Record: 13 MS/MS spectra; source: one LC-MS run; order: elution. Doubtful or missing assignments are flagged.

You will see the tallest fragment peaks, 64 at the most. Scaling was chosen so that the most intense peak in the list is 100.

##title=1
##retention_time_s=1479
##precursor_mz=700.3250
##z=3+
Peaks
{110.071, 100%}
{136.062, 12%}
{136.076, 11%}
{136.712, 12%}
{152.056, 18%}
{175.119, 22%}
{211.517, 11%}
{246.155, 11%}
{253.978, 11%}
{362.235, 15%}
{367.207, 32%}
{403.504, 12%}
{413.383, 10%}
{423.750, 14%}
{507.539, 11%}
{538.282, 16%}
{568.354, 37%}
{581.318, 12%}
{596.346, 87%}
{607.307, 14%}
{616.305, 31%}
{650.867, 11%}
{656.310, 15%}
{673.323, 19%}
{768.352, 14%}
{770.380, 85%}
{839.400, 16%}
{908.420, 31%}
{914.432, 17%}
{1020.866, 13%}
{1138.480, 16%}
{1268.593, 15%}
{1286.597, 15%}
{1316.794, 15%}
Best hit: (+304.21)-GPHHLDNSS(+79.97)PGPGSEAR
Confidence: fairly high, 95%
Elemental formula: C78[13C]7H133N26[15N]2O32P
Taxon: Homo sapiens
Measured neutral mass: 2097.953 Da
Annotated peaks:
mz,ion
110.071,Imm-H
596.346,b3
770.380,y8
568.354,a3
367.207,b4++
616.305,y6
175.119,y1
673.323,y7
538.282,b7++
839.400,y9-H3PO4
362.235,b1
1268.593,y13-H3PO4
656.310,y7-NH3
423.750,b5++
246.155,y2

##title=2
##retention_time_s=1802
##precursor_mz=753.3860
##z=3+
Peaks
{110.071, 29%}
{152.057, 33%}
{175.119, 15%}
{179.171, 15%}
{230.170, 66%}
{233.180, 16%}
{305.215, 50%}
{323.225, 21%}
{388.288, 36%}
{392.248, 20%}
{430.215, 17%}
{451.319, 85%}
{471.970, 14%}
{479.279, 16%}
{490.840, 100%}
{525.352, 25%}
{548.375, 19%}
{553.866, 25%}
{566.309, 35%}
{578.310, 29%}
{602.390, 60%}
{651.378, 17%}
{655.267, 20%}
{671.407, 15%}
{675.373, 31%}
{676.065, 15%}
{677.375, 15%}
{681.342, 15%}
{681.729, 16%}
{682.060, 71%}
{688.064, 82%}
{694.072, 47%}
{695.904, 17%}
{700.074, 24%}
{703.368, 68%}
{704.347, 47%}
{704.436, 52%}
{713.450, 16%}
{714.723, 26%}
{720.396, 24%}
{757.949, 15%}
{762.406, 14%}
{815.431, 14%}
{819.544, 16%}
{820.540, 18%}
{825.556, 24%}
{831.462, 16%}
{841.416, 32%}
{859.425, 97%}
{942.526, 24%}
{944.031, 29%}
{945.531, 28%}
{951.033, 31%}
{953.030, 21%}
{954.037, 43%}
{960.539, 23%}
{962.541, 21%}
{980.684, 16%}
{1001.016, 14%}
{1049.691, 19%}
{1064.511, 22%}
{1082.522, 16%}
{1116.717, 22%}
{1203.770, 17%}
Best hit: (+304.21)-SSSHSS(+79.97)PGS(+79.97)PK(+304.21)K(+304.21)
Confidence: medium, 80%
Competing matches: (+304.21)-SSSHS(+79.97)SPGS(+79.97)PK(+304.21)K(+304.21) (very low, 15%)
Localization is not certain.
Taxon: Homo sapiens
Measured neutral mass: 2257.136 Da
Annotated peaks for the leading candidate:
mz,ion
490.840,y3++
859.425,b6-H3PO4
451.319,y1
703.368,b4
602.390,y6-H3PO4++
305.215,tag ion
566.309,b3
675.373,a4
110.071,Imm-H
553.866,y5-H3PO4++
525.352,y4-H3PO4++
392.248,b1
1049.691,y4-H3PO4
1203.770,y6-H3PO4
651.378,y6++
430.215,b6-H3PO4++
980.684,y3
479.279,b2

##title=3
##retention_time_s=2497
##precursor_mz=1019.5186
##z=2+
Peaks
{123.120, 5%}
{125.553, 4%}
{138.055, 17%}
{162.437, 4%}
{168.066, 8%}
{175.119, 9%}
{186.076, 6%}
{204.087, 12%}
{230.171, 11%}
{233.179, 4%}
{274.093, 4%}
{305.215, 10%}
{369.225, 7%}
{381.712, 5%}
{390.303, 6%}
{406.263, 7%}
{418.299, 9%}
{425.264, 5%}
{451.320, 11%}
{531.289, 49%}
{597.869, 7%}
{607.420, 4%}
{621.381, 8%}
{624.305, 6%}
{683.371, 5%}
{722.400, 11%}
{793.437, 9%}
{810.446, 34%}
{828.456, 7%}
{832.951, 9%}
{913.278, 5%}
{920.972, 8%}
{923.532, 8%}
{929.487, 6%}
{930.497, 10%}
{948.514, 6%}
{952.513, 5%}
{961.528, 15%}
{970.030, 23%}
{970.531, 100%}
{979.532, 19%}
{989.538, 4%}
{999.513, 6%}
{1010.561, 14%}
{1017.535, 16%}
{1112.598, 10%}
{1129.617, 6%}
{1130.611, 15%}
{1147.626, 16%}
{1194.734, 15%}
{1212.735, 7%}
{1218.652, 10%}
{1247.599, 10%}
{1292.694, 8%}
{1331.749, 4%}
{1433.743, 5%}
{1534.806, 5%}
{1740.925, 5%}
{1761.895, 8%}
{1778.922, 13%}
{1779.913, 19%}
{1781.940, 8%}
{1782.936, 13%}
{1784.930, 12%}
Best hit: (+304.21)-TTSQAHSLPLS(+79.97)PASTR
Confidence: high, 99%
Elemental formula: C77[13C]7H142N23[15N]2O31P
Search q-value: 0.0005
Taxon: Homo sapiens
Measured neutral mass: 2037.023 Da
Annotated peaks:
mz,ion
970.531,precursor-H3PO4++
531.289,y5
810.446,y8-H3PO4
1147.626,y11-H3PO4
1017.535,b7
1130.611,b8
1010.561,y10-H3PO4
722.400,b4
1218.652,y12-H3PO4
305.215,tag ion
930.497,b6
1112.598,b8-H2O
832.951,b14-H3PO4++
175.119,y1
793.437,b5
923.532,y9-H3PO4
406.263,b1
999.513,b7-H2O
1534.806,y15-H3PO4
1433.743,y14-H3PO4
989.538,a7

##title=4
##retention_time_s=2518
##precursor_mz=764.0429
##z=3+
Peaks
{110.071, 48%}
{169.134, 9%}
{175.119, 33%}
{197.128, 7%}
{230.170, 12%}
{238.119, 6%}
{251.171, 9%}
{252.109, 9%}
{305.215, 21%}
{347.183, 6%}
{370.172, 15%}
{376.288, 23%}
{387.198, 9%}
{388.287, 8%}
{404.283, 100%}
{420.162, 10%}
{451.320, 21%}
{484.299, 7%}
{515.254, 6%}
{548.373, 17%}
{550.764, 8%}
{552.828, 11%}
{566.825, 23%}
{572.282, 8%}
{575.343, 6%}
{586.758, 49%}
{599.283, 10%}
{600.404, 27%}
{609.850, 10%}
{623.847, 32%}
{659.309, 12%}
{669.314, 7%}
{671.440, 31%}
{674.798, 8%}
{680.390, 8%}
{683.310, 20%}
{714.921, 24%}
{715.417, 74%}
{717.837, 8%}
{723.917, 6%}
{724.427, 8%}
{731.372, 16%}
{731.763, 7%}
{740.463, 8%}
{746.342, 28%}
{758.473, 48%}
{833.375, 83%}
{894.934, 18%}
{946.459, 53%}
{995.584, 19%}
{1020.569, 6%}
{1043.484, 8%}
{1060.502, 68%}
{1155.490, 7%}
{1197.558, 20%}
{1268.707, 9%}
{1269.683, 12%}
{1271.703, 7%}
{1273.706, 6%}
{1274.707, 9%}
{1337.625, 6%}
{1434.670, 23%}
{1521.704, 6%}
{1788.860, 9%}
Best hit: (+304.21)-VPVASPS(+79.97)AHNISSSGGAPDR
Confidence: high, 99%
Elemental formula: C87[13C]7H154N27[15N]2O35P
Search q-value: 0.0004
Taxon: Homo sapiens
Measured neutral mass: 2289.107 Da
Annotated peaks:
mz,ion
404.283,b1
833.375,y9
1060.502,y11
946.459,y10
110.071,Imm-H
758.473,b5
175.119,y1
623.847,b10-H3PO4++
671.440,b4
746.342,y8
600.404,b3
1434.670,y15-H3PO4
566.825,b9-H3PO4++
376.288,a1
305.215,tag ion
1197.558,y12
995.584,b8-H3PO4
894.934,y19-H3PO4++
370.172,y3-NH3
659.309,y7
599.283,y12++
252.109,int(HN)
387.198,y3
169.134,int(PV-CO)
1788.860,y19-H3PO4
717.837,y15-H3PO4++
740.463,b5-H2O
572.282,y6
1043.484,y11-NH3
680.390,b11-H3PO4++
669.314,y14-H3PO4++
197.128,int(PV)
1337.625,y14-H3PO4
1521.704,y16-H3PO4
515.254,y5

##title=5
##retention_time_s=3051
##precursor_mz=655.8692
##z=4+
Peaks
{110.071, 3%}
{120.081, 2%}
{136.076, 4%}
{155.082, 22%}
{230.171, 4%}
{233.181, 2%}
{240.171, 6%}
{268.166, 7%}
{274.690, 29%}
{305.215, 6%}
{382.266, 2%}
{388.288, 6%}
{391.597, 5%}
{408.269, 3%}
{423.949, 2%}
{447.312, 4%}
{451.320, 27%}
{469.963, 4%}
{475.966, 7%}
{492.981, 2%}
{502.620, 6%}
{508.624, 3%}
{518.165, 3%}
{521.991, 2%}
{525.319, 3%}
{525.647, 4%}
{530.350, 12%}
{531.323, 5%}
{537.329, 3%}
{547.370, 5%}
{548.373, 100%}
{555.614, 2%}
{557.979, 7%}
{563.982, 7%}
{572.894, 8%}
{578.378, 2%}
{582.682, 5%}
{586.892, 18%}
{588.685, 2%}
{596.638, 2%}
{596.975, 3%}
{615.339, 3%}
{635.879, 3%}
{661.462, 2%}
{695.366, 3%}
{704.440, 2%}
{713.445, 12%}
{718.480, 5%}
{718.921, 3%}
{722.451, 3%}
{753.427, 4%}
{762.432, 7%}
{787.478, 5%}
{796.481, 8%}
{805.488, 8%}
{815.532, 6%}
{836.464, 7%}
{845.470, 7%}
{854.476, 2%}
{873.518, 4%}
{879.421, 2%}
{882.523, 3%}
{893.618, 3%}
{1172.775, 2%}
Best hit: (+304.21)-K(+304.21)RPS(+79.97)LPS(+79.97)SPSPGLPK(+304.21)
Confidence: low, 40%
Competing matches: (+304.21)-K(+304.21)RPS(+79.97)LPSS(+79.97)PSPGLPK(+304.21) (low, 40%); (+304.21)-K(+304.21)RPS(+79.97)LPSSPS(+79.97)PGLPK(+304.21) (very low, 15%)
Localization is not certain.
Taxon: Homo sapiens
Measured neutral mass: 2619.448 Da
Annotated peaks for the leading candidate:
mz,ion
548.373,y2
274.690,y2++
451.320,y1
155.082,int(PG)
586.892,b5-H3PO4++
530.350,b4-H3PO4++
762.432,b8-H3PO4++
268.166,int(PGL)
305.215,tag ion
815.532,y5
718.480,y4
447.312,b2++
408.269,y5++
893.618,b2
635.879,b5++
718.921,b7-H3PO4++
1172.775,b5-H3PO4
854.476,b10-H3PO4++
661.462,y3

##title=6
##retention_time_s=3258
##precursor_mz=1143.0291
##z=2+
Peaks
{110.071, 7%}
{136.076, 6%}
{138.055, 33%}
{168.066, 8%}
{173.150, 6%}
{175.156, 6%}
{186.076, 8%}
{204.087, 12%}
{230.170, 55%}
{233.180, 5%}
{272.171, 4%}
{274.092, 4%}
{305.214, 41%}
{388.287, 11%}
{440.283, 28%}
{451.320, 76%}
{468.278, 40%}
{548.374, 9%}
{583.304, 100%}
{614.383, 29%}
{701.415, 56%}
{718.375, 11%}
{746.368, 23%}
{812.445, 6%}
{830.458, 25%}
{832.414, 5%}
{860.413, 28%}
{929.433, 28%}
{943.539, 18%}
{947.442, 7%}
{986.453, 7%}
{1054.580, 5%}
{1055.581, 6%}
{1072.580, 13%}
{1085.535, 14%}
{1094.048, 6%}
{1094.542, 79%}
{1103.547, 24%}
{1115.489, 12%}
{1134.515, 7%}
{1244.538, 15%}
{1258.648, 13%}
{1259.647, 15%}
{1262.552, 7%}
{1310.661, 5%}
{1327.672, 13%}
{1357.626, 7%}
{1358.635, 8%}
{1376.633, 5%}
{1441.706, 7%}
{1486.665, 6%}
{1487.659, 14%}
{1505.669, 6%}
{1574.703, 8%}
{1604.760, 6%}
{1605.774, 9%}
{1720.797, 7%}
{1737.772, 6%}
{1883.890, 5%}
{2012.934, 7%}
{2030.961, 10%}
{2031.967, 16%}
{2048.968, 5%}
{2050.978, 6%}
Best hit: (+304.21)-YDYNS(+79.97)GEELESYK(+304.21)
Confidence: high, 99%
Elemental formula: C86[13C]14H148N17[15N]4O37P
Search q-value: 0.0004
Taxon: Homo sapiens
Measured neutral mass: 2284.044 Da
Annotated peaks:
mz,ion
583.304,b2
451.320,y1
701.415,y3
305.214,tag ion
468.278,b1
614.383,y2
929.433,b5-H3PO4
860.413,b4
440.283,a1
830.458,y4
746.368,b3
943.539,y5
1244.538,b8-H3PO4
1259.647,y8 M+1
1258.648,y8
1327.672,y9-H3PO4
1072.580,y6
1115.489,b7-H3PO4
718.375,a3
1358.635,b9-H3PO4 M+1
1134.515,precursor-NH3++
986.453,b6-H3PO4
1357.626,b9-H3PO4
1441.706,y10-H3PO4
1486.665,b10-H3PO4
136.076,Imm-Y
812.445,y4-H2O
1055.581,y6-H2O M+1
1094.048,precursor-H3PO4++
1054.580,y6-H2O
832.414,a4

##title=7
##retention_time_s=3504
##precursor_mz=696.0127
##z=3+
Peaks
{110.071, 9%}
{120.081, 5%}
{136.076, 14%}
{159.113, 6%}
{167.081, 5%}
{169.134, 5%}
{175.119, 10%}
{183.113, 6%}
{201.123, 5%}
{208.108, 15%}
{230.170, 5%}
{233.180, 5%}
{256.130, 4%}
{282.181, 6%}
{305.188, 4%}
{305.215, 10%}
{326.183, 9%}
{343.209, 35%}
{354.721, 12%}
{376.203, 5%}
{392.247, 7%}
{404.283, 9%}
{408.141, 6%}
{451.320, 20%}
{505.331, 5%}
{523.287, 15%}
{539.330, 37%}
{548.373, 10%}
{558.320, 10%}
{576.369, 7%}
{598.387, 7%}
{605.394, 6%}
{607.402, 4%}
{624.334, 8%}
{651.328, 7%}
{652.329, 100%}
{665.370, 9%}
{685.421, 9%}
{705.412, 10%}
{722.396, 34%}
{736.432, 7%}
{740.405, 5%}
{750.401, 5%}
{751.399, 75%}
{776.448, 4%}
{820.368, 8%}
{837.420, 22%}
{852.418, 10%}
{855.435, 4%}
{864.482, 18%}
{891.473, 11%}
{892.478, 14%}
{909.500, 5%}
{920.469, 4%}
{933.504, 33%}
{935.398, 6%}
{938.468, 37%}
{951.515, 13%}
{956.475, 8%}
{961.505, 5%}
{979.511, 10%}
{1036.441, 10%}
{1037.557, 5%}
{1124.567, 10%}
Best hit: (+304.21)-SMEVLSVTDGGS(+79.97)PVPAR
Confidence: high, 99%
Elemental formula: C79[13C]7H146N21[15N]2O32PS
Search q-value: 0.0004
Taxon: Homo sapiens
Measured neutral mass: 2085.016 Da
Annotated peaks:
mz,ion
652.329,b3
751.399,b4
539.330,y5
938.468,y10-H3PO4
343.209,y3
722.396,y8-H3PO4
933.504,b6-H2O
837.420,y9-H3PO4
864.482,b5
523.287,b2
951.515,b6
175.119,y1
1124.567,y12-H3PO4
1036.441,y10
305.215,tag ion
326.183,y3-NH3
665.370,y7-H3PO4
820.368,y8
624.334,a3
392.247,b1
183.113,int(LS-H2O)
935.398,y9
201.123,int(LS)

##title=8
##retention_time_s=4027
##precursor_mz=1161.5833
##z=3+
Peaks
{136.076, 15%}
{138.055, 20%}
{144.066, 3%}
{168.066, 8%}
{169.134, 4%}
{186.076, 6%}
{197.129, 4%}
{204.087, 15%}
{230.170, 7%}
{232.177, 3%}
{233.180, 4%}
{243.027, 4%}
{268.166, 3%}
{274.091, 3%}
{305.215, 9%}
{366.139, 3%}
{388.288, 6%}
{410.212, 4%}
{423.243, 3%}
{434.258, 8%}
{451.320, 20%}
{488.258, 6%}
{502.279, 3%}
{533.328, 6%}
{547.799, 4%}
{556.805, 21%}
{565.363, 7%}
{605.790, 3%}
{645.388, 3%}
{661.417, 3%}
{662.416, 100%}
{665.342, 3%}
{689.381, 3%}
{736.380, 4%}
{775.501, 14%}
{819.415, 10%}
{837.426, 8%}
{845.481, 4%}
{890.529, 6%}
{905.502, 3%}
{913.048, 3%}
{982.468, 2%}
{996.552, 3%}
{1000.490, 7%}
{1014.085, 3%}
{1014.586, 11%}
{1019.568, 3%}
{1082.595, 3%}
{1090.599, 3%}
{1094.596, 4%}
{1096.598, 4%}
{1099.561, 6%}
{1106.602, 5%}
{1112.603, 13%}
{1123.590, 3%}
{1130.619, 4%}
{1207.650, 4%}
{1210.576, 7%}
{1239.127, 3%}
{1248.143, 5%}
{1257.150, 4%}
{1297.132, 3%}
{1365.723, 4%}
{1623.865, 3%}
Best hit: (+304.21)-EVSS(+79.97)RPST(+79.97)PGLSVVSGISATSEDIPNK(+304.21)
Confidence: very low, 20%
Competing matches: (+304.21)-EVS(+79.97)SRPST(+79.97)PGLSVVSGISATSEDIPNK(+304.21) (very low, 15%); (+304.21)-EVSS(+79.97)RPSTPGLSVVS(+79.97)GISATSEDIPNK(+304.21) (very low, 10%); (+304.21)-EVSS(+79.97)RPSTPGLS(+79.97)VVSGISATSEDIPNK(+304.21) (very low, 10%)
Localization is not certain.
Measured neutral mass: 3481.728 Da
Annotated peaks for the leading candidate:
mz,ion
662.416,y3
451.320,y1
775.501,y4
305.215,tag ion
434.258,b1
565.363,y2
1210.576,b8-H3PO4
890.529,y5
533.328,b2
1106.602,y7
845.481,b5-H3PO4
1365.723,y10
1207.650,y8
268.166,int(PGL)
1019.568,y6
689.381,b4-H3PO4
605.790,b8-H3PO4++
645.388,y3-NH3
423.243,b5-H3PO4++

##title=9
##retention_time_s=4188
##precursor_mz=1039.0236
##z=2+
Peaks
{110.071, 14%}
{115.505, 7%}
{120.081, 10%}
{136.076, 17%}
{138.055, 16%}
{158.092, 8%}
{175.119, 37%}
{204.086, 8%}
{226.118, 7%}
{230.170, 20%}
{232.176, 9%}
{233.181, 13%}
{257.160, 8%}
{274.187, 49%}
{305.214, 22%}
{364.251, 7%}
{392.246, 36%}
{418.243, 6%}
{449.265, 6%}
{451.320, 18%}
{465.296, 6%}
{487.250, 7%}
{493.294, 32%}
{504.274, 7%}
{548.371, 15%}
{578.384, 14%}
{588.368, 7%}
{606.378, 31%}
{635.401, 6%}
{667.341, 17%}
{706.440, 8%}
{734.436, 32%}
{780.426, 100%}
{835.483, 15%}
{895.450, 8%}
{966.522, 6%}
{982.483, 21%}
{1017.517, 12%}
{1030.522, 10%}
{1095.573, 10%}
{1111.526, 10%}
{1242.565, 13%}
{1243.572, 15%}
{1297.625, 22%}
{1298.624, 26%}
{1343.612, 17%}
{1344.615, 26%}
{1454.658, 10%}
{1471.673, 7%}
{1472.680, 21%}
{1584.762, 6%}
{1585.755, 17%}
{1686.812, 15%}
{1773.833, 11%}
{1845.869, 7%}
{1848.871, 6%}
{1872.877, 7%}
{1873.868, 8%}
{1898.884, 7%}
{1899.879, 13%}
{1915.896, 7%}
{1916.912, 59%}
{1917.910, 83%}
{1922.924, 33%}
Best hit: (+304.21)-STLQTMESDIYTEVR
Confidence: high, 99%
Elemental formula: C82[13C]7H146N20[15N]2O32S
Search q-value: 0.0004
Taxon: Homo sapiens
Measured neutral mass: 2076.033 Da
Annotated peaks:
mz,ion
780.426,y6
274.187,y2
175.119,y1
392.246,b1
734.436,b4
493.294,b2
606.378,b3
1344.615,y11 M+1
1298.624,b9 M+1
305.214,tag ion
1297.625,b9
982.483,y8
1343.612,y11
667.341,y5
136.076,Imm-Y
835.483,b5
1243.572,y10 M+1
578.384,a3
1242.565,y10
1095.573,b7
1111.526,y9
1454.658,y12-NH3
706.440,a4
158.092,y1-NH3
257.160,y2-NH3
895.450,y7
588.368,b3-H2O
504.274,y4
487.250,y4-NH3
364.251,a1
1471.673,y12
465.296,a2
966.522,b6
1584.762,y13

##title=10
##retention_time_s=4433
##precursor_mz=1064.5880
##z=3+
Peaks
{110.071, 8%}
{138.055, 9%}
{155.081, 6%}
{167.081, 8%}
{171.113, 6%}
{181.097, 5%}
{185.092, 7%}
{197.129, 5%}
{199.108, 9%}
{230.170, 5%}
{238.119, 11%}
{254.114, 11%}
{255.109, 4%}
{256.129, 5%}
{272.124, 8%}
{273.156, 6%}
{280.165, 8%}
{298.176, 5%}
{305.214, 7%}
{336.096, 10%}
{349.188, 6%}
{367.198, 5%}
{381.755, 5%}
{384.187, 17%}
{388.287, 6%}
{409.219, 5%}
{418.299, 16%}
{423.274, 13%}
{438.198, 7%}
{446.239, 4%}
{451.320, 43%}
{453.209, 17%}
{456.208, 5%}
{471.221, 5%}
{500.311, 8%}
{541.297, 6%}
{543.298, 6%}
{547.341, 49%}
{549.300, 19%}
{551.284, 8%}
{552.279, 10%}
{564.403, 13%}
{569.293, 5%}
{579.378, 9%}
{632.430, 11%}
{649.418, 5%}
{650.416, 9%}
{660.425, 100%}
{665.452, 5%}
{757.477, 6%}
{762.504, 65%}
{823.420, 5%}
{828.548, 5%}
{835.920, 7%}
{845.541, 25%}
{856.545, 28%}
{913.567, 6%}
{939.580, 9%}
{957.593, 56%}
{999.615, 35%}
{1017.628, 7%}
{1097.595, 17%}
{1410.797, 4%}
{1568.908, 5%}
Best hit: (+304.21)-IEIPVTPTGQSVPSSPSIPGT(+79.97)PTLK(+304.21)
Confidence: high, 99%
Elemental formula: C128[13C]14H238N29[15N]4O46P
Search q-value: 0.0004
Taxon: Homo sapiens
Measured neutral mass: 3190.742 Da
Annotated peaks:
mz,ion
660.425,b3
762.504,y4
957.593,b6
547.341,b2
451.320,y1
999.615,y7-H3PO4
856.545,b5
845.541,y5-H3PO4
549.300,y7++
384.187,int(PTGQ)
1097.595,y7
418.299,b1
564.403,y2
423.274,y5-H3PO4++
632.430,a3
238.119,int(PTG-H2O)
254.114,int(PSS-H2O)
336.096,int(PGT(+79.97))
199.108,int(TP)
939.580,b6-H2O
167.081,int(PS-H2O)
500.311,y7-H3PO4++
280.165,int(PVT-H2O)
272.124,int(PSS)
185.092,int(PS)
305.214,tag ion
171.113,int(TP-CO)
757.477,b4
155.081,int(PG)
569.293,int(PSSPSI)
298.176,int(PVT)
456.208,int(PSSPS)
471.221,int(PTGQS)
665.452,y3
828.548,a5
197.129,int(PV)
381.755,y4++
256.129,int(PTG)
181.097,int(TP-H2O)

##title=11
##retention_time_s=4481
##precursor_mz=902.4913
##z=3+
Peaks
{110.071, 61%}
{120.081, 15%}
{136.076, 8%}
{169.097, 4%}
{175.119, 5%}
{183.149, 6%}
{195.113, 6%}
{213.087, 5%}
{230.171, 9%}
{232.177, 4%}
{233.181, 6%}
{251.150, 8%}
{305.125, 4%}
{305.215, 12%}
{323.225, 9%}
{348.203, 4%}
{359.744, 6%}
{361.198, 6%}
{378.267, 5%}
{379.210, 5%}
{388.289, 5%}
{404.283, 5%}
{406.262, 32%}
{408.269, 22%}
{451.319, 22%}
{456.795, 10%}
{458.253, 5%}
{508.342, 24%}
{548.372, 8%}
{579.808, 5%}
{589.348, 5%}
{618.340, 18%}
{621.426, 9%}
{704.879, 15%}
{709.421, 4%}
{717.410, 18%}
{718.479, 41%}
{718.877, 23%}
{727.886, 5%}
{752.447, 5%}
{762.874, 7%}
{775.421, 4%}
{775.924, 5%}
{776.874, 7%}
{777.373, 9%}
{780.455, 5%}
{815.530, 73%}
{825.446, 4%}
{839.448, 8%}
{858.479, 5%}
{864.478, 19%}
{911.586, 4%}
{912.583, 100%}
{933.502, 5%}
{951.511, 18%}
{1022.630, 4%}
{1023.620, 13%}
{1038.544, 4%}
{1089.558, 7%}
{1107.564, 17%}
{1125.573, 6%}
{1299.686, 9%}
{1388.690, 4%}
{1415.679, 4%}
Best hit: (+304.21)-TPDVFSSS(+79.97)PLHLQPPPLGK(+304.21)
Confidence: high, 98%
Elemental formula: C109[13C]14H196N25[15N]4O36P
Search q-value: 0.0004
Taxon: Homo sapiens
Measured neutral mass: 2704.452 Da
Annotated peaks:
mz,ion
912.583,y6
815.530,y5
110.071,Imm-H
718.479,y4
406.262,b1
508.342,y2
451.319,y1
408.269,y5++
864.478,b5
717.410,b4
618.340,b3
951.511,b6
1107.564,b8-H3PO4
120.081,Imm-F
1023.620,y7-NH3
305.215,tag ion
456.795,y6++
777.373,b11++ M+1
621.426,y3
251.150,int(LH)
776.874,b11++
195.113,int(PP)
359.744,y4++
379.210,int(HLQ)
589.348,int(PLHLQ)
213.087,int(PD)
727.886,b11-H3PO4++
933.502,b6-H2O
378.267,a1
1038.544,b7
1415.679,b10
348.203,int(PLH)

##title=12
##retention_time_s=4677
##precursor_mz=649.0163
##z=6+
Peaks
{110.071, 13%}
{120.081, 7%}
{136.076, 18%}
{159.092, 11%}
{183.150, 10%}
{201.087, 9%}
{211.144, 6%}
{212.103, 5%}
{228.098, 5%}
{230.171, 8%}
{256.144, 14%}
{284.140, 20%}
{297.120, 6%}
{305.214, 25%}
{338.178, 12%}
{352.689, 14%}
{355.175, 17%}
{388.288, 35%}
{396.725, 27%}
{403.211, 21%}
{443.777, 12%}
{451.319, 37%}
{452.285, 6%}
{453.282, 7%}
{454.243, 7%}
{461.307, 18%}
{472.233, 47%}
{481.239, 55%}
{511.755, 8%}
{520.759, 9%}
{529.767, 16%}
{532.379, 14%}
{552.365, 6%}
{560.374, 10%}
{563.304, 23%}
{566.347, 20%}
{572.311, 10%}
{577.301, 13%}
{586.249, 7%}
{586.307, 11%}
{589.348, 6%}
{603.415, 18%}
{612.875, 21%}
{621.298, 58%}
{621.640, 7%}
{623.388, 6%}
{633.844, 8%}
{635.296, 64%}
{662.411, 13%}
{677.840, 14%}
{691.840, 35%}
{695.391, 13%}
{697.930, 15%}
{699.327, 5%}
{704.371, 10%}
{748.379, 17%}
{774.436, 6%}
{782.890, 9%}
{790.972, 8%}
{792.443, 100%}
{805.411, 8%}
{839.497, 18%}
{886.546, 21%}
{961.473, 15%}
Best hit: (+304.21)-FHDTSS(+79.97)PLLISGTSAAELPWAVK(+304.21)PEDK(+304.21)
Confidence: medium, 75%
Competing matches: (+304.21)-FHDTS(+79.97)SPLLISGTSAAELPWAVK(+304.21)PEDK(+304.21) (very low, 20%)
Localization is not certain.
Taxon: Homo sapiens
Measured neutral mass: 3888.054 Da
Annotated peaks for the leading candidate:
mz,ion
792.443,y4
635.296,b8++
481.239,b6-H3PO4++
451.319,y1
691.840,b9++
396.725,y4++
305.214,tag ion
886.546,int(PWAVK(+304.21))
612.875,y5++
403.211,b4++
284.140,int(PW)
566.347,y2
603.415,int(AVK(+304.21))
839.497,y9++
748.379,b10++
355.175,int(PWA)
529.767,b7-H3PO4++
961.473,b6-H3PO4
697.930,y7++
532.379,int(VK(+304.21))
256.144,int(PW-CO)
352.689,b3++
662.411,y6++
695.391,y3
110.071,Imm-H
586.307,b8-H3PO4++
159.092,Imm-W
704.371,b3
183.150,int(PL-CO)
201.087,int(AE)
782.890,b11-H2O++
805.411,b4
790.972,y8++
120.081,Imm-F
454.243,int(PWAV)
589.348,b2
452.285,b1
774.436,y4-H2O
211.144,int(PL)

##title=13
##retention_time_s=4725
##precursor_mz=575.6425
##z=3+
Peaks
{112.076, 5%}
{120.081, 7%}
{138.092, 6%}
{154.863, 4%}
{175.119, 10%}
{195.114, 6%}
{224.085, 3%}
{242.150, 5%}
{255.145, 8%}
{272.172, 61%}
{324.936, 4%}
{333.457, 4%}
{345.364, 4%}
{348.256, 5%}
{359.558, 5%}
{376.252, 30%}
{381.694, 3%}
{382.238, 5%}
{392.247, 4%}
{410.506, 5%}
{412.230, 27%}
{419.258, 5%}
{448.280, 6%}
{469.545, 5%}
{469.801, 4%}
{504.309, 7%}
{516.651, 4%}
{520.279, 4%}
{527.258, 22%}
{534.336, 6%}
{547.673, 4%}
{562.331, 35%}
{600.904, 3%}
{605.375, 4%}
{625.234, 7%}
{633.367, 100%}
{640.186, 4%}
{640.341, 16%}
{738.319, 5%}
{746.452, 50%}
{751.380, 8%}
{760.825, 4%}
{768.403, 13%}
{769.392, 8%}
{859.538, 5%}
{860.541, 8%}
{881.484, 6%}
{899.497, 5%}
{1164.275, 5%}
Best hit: (+304.21)-AWALLQLDGT(+79.97)PR
Confidence: high, 99%
Elemental formula: C69[13C]7H123N18[15N]2O23P
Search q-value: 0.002
Taxon: Homo sapiens
Measured neutral mass: 1723.906 Da
Annotated peaks:
mz,ion
633.367,b3
272.172,y2
746.452,b4
562.331,b2
376.252,b1
412.230,y4-H3PO4
527.258,y5-H3PO4
640.341,y6-H3PO4
768.403,y7-H3PO4
175.119,y1
255.145,y2-NH3
625.234,y5
881.484,y8-H3PO4
534.336,a2
738.319,y6
348.256,a1
859.538,b5
242.150,int(LQ)
605.375,a3

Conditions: The sample analysed here came from Homo sapiens. Sample conditions: strain: HEC-50B; material: cells; time: 12 days culture; extract: phosphopeptides (Fe-NTA enrichment); mixed conditions: wild type and MAPK14 knockout, 2D monolayer and 3D spheroid; fraction: 2. The protease used was trypsin. Fragmentation was carried out by HCD, with Orbitrap Exploris 480 as the instrument.